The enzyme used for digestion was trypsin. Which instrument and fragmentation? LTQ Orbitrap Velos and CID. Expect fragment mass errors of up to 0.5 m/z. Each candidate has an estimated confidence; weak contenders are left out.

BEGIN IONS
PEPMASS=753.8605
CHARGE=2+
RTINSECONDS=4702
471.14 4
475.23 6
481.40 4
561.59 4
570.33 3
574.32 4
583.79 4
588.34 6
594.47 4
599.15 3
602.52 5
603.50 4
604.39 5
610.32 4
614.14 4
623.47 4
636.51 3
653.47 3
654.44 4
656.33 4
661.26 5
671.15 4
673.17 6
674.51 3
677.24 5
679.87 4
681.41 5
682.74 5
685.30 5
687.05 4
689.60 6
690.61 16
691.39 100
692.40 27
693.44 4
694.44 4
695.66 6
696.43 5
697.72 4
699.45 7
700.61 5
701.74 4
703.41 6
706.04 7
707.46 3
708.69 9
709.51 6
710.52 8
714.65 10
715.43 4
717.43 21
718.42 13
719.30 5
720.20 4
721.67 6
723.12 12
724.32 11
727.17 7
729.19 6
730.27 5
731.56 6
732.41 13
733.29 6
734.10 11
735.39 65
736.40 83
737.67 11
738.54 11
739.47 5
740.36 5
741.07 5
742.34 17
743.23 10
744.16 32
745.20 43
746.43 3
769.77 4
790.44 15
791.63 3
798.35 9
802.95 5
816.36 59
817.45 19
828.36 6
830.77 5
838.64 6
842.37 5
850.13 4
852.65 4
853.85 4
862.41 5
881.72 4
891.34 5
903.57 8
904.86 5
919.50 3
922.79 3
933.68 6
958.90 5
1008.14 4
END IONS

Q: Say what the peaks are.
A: 475.23 b4, 691.39 y6, 692.40 y6 iso1, 717.43 b6, 745.20 precursor-H2O++, 790.44 y7, 791.63 y7 iso1, 798.35 b7-H2O, 816.36 b7, 817.45 b7 iso1, 903.57 y8

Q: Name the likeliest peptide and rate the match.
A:
1) LDMDELVPGFENK | 0.98